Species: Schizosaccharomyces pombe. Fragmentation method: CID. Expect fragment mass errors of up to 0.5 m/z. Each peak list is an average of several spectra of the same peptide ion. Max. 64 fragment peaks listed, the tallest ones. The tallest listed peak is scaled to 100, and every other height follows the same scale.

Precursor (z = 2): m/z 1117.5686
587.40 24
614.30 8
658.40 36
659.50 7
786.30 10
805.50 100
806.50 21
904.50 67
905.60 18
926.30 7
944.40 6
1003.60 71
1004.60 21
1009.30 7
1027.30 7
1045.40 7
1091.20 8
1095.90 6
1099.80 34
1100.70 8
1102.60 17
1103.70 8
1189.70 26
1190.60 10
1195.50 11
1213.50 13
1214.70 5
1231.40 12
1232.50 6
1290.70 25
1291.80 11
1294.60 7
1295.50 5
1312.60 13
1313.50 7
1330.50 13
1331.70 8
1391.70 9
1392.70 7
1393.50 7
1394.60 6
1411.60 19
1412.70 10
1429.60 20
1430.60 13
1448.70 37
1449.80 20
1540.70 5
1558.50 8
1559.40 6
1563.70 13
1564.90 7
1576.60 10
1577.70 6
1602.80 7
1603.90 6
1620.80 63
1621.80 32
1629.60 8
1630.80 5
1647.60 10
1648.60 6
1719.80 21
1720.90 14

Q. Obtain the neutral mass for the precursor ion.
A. 2233.123 Da = 2 × (m/z − 1.00728).

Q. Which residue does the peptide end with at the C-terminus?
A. Arginine (R)

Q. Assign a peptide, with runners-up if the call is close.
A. AQDAEVGDGTTSVVVFAGELLR 0.99

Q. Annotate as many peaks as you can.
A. y5 587.40; b6 614.30; y6 658.40; y6+i 659.50; b8 786.30; y7 805.50; y7+i 806.50; y8 904.50; y8+i 905.60; b10-H2O 926.30; b10 944.40; y9 1003.60; y9+i 1004.60; b11-H2O 1027.30; b11 1045.40; y10 1102.60; y10+i 1103.70; y11 1189.70; y11+i 1190.60; b13-H2O 1213.50; b13-H2O+i 1214.70; b13 1231.40; b13+i 1232.50; y12 1290.70; y12+i 1291.80; b14-H2O 1312.60; b14 1330.50; b14+i 1331.70; y13 1391.70; y13+i 1392.70; b15-H2O 1411.60; b15 1429.60; b15+i 1430.60; y14 1448.70; y14+i 1449.80; y15 1563.70; b16 1576.60; b16+i 1577.70; y16-H2O 1602.80; y16 1620.80; y16+i 1621.80; b17-H2O 1629.60; b17 1647.60; b17+i 1648.60; y17 1719.80; y17+i 1720.90